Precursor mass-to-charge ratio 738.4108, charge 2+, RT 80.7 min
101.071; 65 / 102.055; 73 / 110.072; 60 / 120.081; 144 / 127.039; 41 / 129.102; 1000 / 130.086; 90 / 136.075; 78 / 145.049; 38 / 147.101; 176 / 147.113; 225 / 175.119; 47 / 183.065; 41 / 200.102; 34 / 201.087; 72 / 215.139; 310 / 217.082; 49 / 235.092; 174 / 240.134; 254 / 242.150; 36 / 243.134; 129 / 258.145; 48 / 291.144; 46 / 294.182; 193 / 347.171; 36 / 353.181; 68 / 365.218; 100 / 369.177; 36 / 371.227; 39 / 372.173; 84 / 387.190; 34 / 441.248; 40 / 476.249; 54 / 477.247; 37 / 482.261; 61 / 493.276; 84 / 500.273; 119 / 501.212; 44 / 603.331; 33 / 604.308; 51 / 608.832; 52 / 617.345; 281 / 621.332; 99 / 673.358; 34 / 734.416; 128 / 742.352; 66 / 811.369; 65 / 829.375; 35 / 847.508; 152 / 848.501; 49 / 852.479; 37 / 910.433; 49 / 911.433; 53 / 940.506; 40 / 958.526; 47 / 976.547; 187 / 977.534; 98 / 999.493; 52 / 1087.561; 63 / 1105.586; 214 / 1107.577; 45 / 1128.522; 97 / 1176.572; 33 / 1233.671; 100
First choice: LEKEELLQQAFK (0.99)
Mods: none; Chemical formula: C67H110N16O21; Error: +2.6 ppm; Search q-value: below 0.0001; Taxon: Chlamydomonas reinhardtii; Measured neutral mass: 1474.807 Da; Residues whose order the peaks leave open: L1-E2
What each peak is:
147.113,y1
294.182,y2
365.218,y3
493.276,y4
621.332,y5
734.416,y6
847.508,y7
976.547,y8
1105.586,y9
1233.671,y10
617.345,y10++
243.134,b2
371.227,b3
500.273,b4
129.102,y1-H2O
130.086,y1-NH3
476.249,y4-NH3
604.308,y5-NH3
958.526,y8-H2O
1087.561,y9-H2O
608.832,y10-NH3++
673.358,y11-NH3++
482.261,b4-H2O
215.139,a2
200.102,int. QA
240.134,int. EK-H2O
242.150,int. LQ
258.145,int. EK
347.171,int. QAF
372.173,int. EEL
441.248,int. LQQA
101.071,Q immonium
102.055,E immonium
120.081,F immonium

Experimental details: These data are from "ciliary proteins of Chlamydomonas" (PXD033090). The sample was obtained from Chlamydomonas reinhardtii. The study asks how different transition zone proteins control the protein composition of cilia in Chlamydomonas reinhardtii. Cilia were isolated from wild type and three transition zone mutants (tctn1, cep290, nphp4) and profiled by label-free proteomics. Sample details: strain: 21gr (CC-1690, mt+); genotype: wild type; material: cilia. The digestion used trypsin. Instrument used: Q Exactive HF. Fragmentation used: HCD.